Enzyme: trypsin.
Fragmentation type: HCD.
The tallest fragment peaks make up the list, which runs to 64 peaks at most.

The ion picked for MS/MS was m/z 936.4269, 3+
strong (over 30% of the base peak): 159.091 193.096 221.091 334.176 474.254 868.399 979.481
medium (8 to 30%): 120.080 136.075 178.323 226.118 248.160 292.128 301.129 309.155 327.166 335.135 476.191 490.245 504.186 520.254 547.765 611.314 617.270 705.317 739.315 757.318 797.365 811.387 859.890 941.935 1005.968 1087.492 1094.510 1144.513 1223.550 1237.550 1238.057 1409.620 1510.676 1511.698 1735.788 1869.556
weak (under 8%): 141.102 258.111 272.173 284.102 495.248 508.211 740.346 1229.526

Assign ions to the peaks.
120.080 imm. F; 136.075 imm. Y; 159.091 imm. W; 193.096 a2; 221.091 b2; 226.118 int PQ; 248.160 y2; 292.128 int YGA; 301.129 int WN; 309.155 int PQT-18; 327.166 int PQT; 334.176 b3; 335.135 int NYG; 474.254 y4; 490.245 y9(2+); 520.254 b4; 547.765 y10(2+); 611.314 y5; 617.270 b5-17; 705.317 y12(2+); 757.318 int PQTWED; 797.365 b6; 811.387 y7; 859.890 y15-17(2+); 868.399 y15(2+); 941.935 y16(2+); 979.481 y9; 1005.968 y18(2+); 1087.492 y19(2+); 1094.510 y10; 1144.513 y20(2+); 1223.550 y11; 1237.550 y21(2+); 1238.057 y21(2+) iso1; 1409.620 y12; 1510.676 y13; 1735.788 y15

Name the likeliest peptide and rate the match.
GYIWNYGAFPQTWEDPAAQ[Deamidated]HPETK 99%

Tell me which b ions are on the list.
b2, b3, b4 and b6.

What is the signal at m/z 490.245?
The peak at m/z 490.245 is the ion y9(2+), which here means the last 9 residues (PAAQHPETK), charge 2+.

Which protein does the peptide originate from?
Inorganic pyrophosphatase (RHTO0S_03e03224g, A0A061ATN9, Rhodotorula toruloides), residues 89 to 112 (other genes whose proteins hold it: 3).

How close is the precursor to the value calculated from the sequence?
Calculated m/z 936.4294 implies an error of -2.7 ppm.